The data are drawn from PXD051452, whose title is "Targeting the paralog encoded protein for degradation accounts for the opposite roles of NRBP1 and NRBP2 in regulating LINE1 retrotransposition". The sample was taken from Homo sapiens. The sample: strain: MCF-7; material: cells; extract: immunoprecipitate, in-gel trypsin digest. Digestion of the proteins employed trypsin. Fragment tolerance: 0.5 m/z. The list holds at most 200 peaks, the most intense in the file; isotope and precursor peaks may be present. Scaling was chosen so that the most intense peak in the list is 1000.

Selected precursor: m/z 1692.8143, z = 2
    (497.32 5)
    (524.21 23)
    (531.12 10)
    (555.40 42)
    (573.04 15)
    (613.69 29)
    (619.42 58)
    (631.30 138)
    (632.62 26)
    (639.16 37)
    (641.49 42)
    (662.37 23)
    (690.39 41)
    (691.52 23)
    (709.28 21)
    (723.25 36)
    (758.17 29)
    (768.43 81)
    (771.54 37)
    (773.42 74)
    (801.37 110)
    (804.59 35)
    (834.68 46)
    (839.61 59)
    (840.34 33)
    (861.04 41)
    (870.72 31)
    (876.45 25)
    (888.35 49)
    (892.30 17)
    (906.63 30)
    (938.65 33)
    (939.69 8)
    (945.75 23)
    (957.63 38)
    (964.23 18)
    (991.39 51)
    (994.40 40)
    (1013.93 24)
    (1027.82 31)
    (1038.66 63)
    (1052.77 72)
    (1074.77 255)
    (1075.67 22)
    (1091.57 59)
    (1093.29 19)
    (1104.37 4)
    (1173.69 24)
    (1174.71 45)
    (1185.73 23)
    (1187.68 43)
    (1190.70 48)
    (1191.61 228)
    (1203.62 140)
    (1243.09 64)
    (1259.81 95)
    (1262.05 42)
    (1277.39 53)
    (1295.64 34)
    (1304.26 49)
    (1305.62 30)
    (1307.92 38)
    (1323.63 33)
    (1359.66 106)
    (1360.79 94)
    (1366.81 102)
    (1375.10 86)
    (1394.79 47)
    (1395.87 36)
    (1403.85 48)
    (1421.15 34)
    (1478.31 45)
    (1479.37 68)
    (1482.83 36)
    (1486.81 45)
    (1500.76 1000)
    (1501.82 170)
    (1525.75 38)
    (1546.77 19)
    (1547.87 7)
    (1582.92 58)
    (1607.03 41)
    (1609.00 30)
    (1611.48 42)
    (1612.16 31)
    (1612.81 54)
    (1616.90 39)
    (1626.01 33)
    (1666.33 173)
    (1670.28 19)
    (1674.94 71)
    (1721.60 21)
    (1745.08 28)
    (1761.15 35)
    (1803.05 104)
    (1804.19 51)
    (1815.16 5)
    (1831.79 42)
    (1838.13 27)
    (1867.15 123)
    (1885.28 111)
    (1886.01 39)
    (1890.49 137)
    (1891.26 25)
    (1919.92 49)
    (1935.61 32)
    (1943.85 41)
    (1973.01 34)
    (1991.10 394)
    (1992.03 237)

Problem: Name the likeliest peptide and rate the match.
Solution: QSSGLYSLSSVVSVTSSSQPVTC[+47.9847]NVAHPATNTK
How sure: 85%
Other contenders: something else, probability 15%

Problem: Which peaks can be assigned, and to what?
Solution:
| m/z | ion |
|---|---|
| 631.30 | y6+ |
| 768.43 | y7+ |
| 839.61 | y8+ |
| 938.65 | y9+ |
| 1052.77 | y10+ |
| 1203.62 | y11+ |
| 1403.85 | y13+ |
| 1500.76 | y14+ |
| 1803.05 | y17+ |
| 1991.10 | y19+ |
| 1375.10 | y27++ |
| 1295.64 | b13+ |
| 1394.79 | b14+ |
| 1582.92 | b16+ |
| 1885.28 | b19+ |
| 1185.73 | y11-H2O+ |
| 1482.83 | y14-H2O+ |
| 1973.01 | y19-H2O+ |
| 619.42 | b6-NH3+ |
| 906.63 | b9-NH3+ |
| 1091.57 | b11-H2O+ |
| 1190.70 | b12-H2O+ |
| 1191.61 | b12-NH3+ |
| 1867.15 | b19-H2O+ |
| 1366.81 | a14+ |
| 939.69 | y9+ 13C |
| 1395.87 | b14+ 13C |
| 1501.82 | y14+ 13C |
| 1804.19 | y17+ 13C |
| 1992.03 | y19+ 13C |

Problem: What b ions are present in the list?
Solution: b13, b14, b16 and b19.